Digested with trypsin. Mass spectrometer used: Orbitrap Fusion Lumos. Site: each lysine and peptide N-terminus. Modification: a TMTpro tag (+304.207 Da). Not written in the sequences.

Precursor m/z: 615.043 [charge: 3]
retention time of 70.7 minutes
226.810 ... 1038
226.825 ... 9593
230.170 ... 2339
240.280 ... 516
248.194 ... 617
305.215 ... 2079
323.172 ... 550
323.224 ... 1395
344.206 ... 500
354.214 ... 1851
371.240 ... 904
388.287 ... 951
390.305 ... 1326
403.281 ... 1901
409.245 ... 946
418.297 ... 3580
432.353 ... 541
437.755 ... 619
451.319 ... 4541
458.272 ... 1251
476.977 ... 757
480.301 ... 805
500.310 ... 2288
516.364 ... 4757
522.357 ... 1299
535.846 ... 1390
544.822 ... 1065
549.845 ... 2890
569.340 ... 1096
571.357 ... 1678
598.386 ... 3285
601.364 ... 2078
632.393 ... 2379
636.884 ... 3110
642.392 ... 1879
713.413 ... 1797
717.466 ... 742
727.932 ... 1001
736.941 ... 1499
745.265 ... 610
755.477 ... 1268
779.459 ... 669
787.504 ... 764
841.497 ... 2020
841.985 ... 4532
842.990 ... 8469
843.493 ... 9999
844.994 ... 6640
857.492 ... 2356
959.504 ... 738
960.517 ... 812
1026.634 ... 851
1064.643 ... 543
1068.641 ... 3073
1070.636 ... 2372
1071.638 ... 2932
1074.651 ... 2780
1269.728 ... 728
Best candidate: LRNEGITLALSPVR
Probability: 0.99
Other contenders: none
Formula: C75[13C]7H144N22[15N]2O23
Calculated monoisotopic mass: 1842.1012 Da
Matched intensity: 29%
Interpreted peaks:
  305.215 tag ion
  354.214 y_3-NH3
  371.240 y_3
  390.305 a_1
  409.245 b_4++
  418.297 b_1
  437.755 b_5++
  458.272 y_4
  544.822 b_7++
  569.340 y_11-H2O++
  571.357 y_5
  601.364 b_8++
  636.884 b_9++
  642.392 y_6
  713.413 y_13++
  727.932 b_11-H2O++
  736.941 b_11++
  755.477 y_7
  1026.634 y_10
  1070.636 b_7-H2O
  1071.638 b_7-H2O M+1
  1269.728 y_12